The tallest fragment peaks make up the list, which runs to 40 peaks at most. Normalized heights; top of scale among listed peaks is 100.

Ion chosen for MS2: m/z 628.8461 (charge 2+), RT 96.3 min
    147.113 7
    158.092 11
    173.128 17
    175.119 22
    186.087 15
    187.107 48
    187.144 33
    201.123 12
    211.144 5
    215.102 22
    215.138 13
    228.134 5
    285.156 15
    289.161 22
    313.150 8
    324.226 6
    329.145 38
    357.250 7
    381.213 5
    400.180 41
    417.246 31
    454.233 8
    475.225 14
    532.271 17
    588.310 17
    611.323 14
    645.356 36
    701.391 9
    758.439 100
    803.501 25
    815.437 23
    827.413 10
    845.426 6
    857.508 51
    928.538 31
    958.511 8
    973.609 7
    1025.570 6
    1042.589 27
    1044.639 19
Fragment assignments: y6+ at 758.439; y7+ at 857.508; a2+ at 187.107; b4+ at 400.180; b3+ at 329.145; y5+ at 645.356; y8+ at 928.538; y3+ at 417.246; y9+ at 1042.589; b2+ at 215.102; y1+ at 175.119; y4+ at 532.271; int. NA at 186.087; int. VNA at 285.156; y1-NH3+ at 158.092; y9-NH3+ at 1025.570
Peptide call: DVNAVLIDLER, probability 99%
Theoretical neutral mass: 1255.6772 Da
Precursor mass error: +0.3 ppm
Share of listed intensity explained: 63%
Bonds covered: 8 of 10
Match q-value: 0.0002
Source protein: Double-stranded RNA-specific adenosine deaminase (Adar, P55266)
Location: 279-289
Order taken from the database: D1-V2, L9-E10

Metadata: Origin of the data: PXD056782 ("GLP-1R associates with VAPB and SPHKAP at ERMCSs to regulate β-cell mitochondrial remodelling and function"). Sample origin: Rattus norvegicus. Proteolytic enzyme: trypsin. The measurements used Q Exactive as the mass spectrometer and HCD for fragmentation.